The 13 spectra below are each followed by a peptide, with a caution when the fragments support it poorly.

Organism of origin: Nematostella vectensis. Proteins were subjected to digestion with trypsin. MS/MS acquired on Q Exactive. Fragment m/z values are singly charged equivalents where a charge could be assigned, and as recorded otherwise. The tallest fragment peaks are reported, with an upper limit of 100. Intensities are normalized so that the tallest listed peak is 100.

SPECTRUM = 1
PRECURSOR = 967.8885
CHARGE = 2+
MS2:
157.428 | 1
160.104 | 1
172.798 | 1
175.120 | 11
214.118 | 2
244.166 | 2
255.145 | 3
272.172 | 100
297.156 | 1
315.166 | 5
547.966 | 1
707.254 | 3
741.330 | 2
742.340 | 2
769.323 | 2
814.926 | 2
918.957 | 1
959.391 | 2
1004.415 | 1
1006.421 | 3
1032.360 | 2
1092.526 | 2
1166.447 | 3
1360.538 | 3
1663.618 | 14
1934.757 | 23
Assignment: unknown

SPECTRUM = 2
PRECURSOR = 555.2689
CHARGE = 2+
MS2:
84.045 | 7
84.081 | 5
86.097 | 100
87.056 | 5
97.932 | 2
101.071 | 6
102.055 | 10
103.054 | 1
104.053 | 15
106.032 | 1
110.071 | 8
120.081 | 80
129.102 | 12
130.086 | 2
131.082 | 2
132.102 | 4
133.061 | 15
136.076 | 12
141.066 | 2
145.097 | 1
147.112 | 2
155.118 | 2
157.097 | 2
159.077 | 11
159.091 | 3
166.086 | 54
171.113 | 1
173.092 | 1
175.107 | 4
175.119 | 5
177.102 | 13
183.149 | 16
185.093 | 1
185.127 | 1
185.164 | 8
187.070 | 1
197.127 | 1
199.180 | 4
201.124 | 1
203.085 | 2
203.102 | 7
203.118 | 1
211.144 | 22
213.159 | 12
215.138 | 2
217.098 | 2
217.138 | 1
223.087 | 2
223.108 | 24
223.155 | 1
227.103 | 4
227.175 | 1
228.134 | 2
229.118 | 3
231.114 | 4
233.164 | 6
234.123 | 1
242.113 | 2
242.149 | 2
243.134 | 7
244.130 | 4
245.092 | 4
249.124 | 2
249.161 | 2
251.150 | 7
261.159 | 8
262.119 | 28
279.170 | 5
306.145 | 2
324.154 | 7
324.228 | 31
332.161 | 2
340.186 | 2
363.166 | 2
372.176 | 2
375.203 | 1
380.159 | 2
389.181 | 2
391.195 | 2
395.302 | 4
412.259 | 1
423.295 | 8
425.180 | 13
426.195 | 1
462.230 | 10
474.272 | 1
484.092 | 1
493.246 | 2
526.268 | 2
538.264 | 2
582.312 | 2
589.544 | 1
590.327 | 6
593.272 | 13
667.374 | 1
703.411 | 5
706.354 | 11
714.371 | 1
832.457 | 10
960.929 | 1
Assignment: no reliable match

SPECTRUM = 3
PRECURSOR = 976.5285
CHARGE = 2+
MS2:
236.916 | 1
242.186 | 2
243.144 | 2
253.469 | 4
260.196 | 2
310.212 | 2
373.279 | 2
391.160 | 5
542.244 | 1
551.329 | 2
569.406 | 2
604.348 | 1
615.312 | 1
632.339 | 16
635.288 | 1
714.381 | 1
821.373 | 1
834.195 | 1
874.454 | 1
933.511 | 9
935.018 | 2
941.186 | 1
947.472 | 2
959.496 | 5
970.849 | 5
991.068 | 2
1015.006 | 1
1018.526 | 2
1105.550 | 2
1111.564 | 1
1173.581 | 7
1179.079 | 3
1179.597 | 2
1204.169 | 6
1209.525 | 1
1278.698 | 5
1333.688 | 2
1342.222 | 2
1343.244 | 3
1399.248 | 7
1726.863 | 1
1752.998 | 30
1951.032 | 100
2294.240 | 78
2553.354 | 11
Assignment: unidentified

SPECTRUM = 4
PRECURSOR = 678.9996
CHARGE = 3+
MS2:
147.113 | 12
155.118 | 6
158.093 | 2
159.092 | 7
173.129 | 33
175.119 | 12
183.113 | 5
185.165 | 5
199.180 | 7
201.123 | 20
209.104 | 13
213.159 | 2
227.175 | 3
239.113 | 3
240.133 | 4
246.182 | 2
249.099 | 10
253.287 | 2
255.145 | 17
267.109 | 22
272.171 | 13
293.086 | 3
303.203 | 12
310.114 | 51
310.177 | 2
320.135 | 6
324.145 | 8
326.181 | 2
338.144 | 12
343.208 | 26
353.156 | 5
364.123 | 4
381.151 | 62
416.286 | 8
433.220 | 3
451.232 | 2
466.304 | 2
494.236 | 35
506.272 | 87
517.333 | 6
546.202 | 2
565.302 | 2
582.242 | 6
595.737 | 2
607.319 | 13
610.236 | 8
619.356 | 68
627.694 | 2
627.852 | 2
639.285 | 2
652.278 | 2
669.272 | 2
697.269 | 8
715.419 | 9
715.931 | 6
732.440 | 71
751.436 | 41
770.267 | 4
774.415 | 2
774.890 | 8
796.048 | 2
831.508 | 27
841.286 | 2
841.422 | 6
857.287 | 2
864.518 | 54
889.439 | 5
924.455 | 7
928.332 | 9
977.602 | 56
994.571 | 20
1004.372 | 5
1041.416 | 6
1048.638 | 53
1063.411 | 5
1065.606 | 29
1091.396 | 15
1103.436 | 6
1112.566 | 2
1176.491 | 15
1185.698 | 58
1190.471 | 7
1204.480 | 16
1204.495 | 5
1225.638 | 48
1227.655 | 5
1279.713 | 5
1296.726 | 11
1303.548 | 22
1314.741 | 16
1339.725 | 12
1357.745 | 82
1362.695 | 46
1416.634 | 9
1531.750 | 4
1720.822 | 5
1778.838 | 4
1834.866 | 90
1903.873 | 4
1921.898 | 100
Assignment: unknown

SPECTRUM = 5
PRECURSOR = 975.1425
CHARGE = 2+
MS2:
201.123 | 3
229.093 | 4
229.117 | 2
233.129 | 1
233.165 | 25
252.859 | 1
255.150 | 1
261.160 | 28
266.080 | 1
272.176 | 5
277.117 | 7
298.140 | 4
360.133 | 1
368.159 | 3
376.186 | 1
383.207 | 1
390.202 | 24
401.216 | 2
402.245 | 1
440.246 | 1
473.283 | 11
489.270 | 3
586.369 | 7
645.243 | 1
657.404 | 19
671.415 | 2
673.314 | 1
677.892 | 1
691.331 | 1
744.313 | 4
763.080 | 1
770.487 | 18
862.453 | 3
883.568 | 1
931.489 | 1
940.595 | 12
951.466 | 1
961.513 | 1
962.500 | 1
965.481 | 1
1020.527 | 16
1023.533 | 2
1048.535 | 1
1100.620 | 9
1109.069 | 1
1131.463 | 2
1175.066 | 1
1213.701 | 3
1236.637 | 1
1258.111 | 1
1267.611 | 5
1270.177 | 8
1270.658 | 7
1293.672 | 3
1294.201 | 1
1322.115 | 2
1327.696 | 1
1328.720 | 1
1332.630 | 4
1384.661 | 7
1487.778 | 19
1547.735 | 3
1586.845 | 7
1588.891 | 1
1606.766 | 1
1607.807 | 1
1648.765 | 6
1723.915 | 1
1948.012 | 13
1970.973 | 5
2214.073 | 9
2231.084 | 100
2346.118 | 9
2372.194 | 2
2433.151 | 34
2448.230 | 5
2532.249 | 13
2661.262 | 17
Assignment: unidentified

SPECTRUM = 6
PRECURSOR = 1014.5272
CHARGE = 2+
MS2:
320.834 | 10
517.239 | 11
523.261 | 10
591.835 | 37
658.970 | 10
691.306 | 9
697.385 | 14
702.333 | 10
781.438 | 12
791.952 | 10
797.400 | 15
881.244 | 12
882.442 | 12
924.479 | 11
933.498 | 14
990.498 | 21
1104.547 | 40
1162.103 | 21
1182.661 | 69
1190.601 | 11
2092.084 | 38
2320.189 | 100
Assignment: unknown

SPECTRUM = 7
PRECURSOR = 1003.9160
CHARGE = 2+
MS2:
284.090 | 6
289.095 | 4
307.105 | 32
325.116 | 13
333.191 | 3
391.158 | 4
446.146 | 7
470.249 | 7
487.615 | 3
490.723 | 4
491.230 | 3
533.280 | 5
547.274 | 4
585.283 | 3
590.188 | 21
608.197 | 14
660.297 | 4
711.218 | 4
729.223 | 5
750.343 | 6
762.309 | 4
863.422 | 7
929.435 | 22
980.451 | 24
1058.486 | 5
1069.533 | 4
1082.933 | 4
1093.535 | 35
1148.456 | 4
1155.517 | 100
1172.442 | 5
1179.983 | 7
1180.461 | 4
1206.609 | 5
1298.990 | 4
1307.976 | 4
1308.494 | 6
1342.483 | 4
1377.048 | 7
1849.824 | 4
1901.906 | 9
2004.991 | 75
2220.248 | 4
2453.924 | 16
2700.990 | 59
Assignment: none found

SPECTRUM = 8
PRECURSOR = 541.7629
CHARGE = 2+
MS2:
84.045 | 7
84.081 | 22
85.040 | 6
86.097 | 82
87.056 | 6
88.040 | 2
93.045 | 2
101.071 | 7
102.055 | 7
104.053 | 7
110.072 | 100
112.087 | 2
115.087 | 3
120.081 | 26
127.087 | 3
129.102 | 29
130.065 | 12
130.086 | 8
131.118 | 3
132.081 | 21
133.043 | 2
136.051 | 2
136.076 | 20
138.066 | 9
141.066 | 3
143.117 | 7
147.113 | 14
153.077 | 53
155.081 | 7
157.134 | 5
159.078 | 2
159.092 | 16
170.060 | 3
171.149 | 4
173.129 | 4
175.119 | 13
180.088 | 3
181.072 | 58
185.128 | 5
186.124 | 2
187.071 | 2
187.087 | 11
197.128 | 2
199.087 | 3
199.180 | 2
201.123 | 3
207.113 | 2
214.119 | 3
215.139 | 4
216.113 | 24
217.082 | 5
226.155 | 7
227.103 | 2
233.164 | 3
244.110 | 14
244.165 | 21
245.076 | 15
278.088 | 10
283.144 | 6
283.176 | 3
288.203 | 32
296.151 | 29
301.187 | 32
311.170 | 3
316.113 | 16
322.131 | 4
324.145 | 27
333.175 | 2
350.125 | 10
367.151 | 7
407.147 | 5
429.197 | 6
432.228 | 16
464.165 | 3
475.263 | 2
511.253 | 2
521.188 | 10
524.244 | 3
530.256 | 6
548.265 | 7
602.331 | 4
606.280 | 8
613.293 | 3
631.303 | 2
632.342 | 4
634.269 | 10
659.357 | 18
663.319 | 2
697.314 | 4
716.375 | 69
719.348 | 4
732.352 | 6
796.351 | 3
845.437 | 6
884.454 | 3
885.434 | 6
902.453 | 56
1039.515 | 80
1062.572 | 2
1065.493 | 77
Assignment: none found

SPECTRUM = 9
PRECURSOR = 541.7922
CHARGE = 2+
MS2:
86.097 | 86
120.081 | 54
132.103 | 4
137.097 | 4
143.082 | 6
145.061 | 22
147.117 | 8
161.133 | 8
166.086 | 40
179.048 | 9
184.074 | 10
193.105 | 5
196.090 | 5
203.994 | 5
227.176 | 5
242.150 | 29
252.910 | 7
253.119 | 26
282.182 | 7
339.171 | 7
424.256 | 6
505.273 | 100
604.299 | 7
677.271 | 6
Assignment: unidentified

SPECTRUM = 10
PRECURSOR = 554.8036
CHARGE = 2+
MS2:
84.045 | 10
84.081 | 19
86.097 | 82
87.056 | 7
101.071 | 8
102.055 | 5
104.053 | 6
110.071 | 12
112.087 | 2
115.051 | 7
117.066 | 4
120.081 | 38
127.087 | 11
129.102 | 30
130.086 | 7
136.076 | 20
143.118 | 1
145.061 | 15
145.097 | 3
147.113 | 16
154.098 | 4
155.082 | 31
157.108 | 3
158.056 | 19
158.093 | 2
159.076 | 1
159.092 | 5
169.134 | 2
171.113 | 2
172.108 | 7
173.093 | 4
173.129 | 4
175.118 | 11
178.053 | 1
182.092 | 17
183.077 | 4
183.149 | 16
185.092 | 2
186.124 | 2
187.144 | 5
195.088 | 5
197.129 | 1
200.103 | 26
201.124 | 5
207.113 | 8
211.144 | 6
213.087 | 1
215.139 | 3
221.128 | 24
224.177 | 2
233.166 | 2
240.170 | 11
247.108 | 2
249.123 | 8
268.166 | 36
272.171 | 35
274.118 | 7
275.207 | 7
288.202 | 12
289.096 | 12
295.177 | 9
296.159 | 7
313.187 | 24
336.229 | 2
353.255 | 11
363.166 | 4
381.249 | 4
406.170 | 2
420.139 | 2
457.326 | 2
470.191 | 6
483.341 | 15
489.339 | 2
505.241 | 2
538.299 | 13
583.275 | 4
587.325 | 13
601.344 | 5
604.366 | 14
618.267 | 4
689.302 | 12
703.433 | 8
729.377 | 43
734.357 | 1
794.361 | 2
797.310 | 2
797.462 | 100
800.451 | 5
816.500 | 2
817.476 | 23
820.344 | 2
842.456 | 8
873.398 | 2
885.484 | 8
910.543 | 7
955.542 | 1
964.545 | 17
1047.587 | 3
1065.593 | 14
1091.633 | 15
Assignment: none found

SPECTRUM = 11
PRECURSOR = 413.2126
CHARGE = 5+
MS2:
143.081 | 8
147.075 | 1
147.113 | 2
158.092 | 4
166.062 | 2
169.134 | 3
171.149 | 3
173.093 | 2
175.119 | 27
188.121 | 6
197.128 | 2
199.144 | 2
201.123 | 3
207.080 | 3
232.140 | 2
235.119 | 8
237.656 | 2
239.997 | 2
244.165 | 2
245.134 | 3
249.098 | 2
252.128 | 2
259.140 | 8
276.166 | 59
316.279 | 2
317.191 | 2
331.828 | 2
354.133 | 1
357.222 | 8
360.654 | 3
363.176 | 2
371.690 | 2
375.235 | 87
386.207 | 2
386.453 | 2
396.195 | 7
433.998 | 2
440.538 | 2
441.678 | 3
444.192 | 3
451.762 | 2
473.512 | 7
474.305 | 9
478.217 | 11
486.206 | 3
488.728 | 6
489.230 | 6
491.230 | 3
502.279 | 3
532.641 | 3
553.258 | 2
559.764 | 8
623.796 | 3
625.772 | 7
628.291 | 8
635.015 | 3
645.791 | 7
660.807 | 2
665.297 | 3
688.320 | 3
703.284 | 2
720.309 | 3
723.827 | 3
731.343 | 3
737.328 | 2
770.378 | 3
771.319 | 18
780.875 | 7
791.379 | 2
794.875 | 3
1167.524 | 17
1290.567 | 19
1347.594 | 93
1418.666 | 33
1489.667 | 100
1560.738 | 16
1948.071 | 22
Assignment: AQEVQHKDPC[Carbamidomethyl]PHFLVTR [0.45]
Peaks accounted for: {"y1-NH3": 158.092, "y1": 175.119, "y3++": 188.121, "y2-NH3": 259.140, "y2": 276.166, "y3-H2O": 357.222, "y3": 375.235, "b11++": 645.791}

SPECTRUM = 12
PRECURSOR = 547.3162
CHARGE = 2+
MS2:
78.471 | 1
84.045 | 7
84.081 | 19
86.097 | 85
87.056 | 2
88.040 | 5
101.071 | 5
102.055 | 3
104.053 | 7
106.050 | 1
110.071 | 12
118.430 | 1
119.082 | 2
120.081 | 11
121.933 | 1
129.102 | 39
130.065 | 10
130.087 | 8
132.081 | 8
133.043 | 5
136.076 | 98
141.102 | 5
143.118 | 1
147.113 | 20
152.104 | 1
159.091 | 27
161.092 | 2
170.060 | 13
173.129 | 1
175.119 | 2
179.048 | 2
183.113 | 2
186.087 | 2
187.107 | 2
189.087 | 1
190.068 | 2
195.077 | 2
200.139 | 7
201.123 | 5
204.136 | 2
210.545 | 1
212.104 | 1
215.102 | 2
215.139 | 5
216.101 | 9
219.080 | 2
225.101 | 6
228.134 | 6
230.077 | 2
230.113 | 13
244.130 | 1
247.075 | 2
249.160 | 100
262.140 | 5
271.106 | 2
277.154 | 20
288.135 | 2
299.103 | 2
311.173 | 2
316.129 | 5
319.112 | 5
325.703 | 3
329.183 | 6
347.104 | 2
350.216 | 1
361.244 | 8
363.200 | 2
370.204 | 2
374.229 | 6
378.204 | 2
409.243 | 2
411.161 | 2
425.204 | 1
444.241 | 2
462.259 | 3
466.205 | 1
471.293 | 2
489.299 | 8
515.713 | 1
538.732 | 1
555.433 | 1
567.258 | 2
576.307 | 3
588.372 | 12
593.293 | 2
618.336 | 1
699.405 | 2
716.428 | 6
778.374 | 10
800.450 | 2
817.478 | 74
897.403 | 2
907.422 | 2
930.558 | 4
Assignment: unknown

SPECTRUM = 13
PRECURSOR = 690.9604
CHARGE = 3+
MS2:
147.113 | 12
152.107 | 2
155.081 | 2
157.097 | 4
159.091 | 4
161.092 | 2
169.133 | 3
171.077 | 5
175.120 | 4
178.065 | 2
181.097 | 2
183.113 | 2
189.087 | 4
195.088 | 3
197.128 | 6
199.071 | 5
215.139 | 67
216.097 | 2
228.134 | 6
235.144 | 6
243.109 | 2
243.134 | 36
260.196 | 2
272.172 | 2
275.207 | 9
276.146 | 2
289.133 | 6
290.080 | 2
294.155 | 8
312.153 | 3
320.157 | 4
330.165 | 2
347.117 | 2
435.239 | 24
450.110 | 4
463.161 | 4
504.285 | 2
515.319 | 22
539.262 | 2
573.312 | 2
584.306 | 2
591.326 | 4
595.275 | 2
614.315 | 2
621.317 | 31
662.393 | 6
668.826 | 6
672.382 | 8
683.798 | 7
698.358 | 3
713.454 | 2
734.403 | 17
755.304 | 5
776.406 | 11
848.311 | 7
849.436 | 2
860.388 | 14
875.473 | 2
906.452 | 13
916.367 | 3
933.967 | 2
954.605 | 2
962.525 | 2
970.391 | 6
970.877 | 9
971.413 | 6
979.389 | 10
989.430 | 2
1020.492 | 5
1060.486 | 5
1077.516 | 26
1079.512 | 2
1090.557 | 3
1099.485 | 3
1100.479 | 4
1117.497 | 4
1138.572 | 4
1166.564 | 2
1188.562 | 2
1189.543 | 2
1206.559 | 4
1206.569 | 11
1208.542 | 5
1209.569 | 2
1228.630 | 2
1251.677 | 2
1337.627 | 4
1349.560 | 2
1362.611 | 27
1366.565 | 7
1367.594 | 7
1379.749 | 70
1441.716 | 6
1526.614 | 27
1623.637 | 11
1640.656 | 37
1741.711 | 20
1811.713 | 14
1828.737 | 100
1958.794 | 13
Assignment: no reliable match